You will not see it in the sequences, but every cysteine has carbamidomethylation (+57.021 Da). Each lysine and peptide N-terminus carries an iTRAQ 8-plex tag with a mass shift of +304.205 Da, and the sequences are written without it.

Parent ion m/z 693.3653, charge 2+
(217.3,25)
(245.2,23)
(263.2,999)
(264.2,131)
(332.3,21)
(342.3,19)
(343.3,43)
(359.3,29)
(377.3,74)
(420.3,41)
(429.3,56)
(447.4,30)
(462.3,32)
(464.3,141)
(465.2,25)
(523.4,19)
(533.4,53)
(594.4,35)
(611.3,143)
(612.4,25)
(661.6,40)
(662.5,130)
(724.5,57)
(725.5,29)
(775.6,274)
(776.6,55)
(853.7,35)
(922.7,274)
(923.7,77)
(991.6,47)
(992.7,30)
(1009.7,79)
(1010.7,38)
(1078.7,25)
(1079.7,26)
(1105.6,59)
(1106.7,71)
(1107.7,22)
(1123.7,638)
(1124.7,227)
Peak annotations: 263.2 y(2) +PF; 377.3 y(3) +N; 464.3 y(4) +S; 611.3 y(5) +F; 724.5 y(6) +L; 420.3 b(1) +D; 533.4 b(2) +L; 662.5 b(3) +E; 775.6 b(4) +L; 922.7 b(5) +F; 1009.7 b(6) +S; 1123.7 b(7) +N; 245.2 y(2)-H2O; 359.3 y(3)-H2O; 594.4 y(5)-NH3; 991.6 b(6)-H2O; 1105.6 b(7)-H2O; 1106.7 b(7)-NH3; 465.2 y(4) isotope; 612.4 y(5) isotope; 725.5 y(6) isotope; 776.6 b(4) isotope; 923.7 b(5) isotope; 992.7 b(6)-H2O isotope; 1010.7 b(6) isotope; 1107.7 b(7)-NH3 isotope; 1124.7 b(7) isotope
Proposed peptide: DLELFSNPF
Match probability: 0.99
Monoisotopic mass: 1384.7181 Da
Precursor error: -1.5 ppm
Observed mass: 1384.716 Da

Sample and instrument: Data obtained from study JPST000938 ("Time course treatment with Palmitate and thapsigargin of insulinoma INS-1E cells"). The sample was obtained from Rattus rattus. Experimental condition: material: INS-1E insulinoma cells; strain: INS-1E. The proteins were cleaved with trypsin. Instrument: LTQ Orbitrap Velos; fragmentation: CID. Fragment masses are of low resolution, good to about 0.5 m/z.